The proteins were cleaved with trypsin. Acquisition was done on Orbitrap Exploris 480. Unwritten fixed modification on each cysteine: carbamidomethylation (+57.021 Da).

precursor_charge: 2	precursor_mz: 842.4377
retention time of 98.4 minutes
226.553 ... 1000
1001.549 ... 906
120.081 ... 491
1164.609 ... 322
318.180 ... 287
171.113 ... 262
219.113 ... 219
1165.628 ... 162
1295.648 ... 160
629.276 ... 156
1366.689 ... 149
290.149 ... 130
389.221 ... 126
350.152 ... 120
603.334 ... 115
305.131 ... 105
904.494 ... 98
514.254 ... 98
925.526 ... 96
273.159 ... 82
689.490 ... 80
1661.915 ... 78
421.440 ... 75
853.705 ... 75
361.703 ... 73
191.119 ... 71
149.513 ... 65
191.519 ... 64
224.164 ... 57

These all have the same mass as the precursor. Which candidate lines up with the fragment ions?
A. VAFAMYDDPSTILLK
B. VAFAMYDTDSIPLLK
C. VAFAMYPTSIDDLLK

The answer is C, VAFAMYPTSIDDLLK. Series b and y, matched ions: 7 for A, 7 for B and 9 for C.

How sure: high
Ion assignments:
mz,ion
603.33,y5
904.49,y8
1001.55,y9
1164.61,y10
1295.65,y11
1366.69,y12
171.11,b2
318.18,b3
389.22,b4
191.12,AF-CO internal
219.11,AF internal
290.15,AFA internal
350.15,FAM internal
629.28,PTSIDD internal
120.08,imm. F